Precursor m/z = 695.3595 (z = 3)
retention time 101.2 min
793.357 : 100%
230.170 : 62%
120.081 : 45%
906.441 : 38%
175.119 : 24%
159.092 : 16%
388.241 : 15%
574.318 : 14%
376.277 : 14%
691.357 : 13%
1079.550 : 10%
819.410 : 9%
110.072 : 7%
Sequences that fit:
1) [+229.1629]-FEDGDLVLFQSNAMLR (probable)
Explained intensity: 79% | Bond coverage: 5 of 15 | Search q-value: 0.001 | Protein's organism: Danio rerio | Precursor neutral mass: 2083.057 Da
What each peak is: {"120.081": "imm. F", "175.119": "y1", "230.170": "whole tag", "691.357": "y6", "793.357": "b5", "819.410": "y7", "906.441": "b6"}

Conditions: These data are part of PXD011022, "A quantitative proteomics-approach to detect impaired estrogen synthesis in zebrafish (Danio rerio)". The sample derives from Danio rerio. Zebrafish were exposed for 21 days to the aromatase inhibitor fadrozole at 0, 0.1, 1 and 10 µg/L in a fish short-term reproduction assay to link aromatase inhibition with reproductive effects. Liver and gonad proteomes of each sex were quantified by TMT-6plex, with the dose groups and replicates pooled into one multiplexed run per tissue. The sample: material: liver; time: 21 days exposure. Peptides were generated by digestion with trypsin. The peptides were measured on Q Exactive.